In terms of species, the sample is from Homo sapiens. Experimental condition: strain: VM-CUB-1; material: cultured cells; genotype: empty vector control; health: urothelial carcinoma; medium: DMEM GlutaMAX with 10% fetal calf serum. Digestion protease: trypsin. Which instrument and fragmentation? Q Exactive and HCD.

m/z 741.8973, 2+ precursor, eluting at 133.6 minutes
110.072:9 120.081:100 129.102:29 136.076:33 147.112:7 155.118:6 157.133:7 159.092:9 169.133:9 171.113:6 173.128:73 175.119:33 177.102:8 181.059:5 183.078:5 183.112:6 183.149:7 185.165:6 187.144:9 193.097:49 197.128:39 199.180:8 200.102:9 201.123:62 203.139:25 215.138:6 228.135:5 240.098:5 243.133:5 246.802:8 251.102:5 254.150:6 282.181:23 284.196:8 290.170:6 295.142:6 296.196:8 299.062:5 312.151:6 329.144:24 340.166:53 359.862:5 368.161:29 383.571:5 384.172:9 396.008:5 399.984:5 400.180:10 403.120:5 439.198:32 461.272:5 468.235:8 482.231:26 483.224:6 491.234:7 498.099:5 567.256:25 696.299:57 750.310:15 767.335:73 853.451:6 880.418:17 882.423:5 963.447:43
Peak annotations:
m/z 203.139: y2 +LA
m/z 290.170: y3 +S
m/z 368.161: b2 +[+57.0215]-YF
m/z 439.198: b3 +A
m/z 567.256: b4 +Q
m/z 696.299: b5 +E
m/z 767.335: b6 +A
m/z 880.418: b7 +L
m/z 750.310: b6-NH3
m/z 963.447: b8-H2O
m/z 193.097: a1
m/z 340.166: a2
m/z 173.128: int(TV-CO)
m/z 183.112: int(TV-H2O)
m/z 187.144: int(LT-CO)
m/z 197.128: int(LT-H2O)
m/z 200.102: int(AQ)
m/z 201.123: int(TV)
m/z 215.138: int(LT)
m/z 329.144: int(AQE)
m/z 400.180: int(AQEA)
m/z 120.081: imm(F)
m/z 136.076: imm(Y)
Peptide call: [+57.0215]-YFAQEALTVLSLA
Est. probability: 75%
Measured neutral mass: 1481.780 Da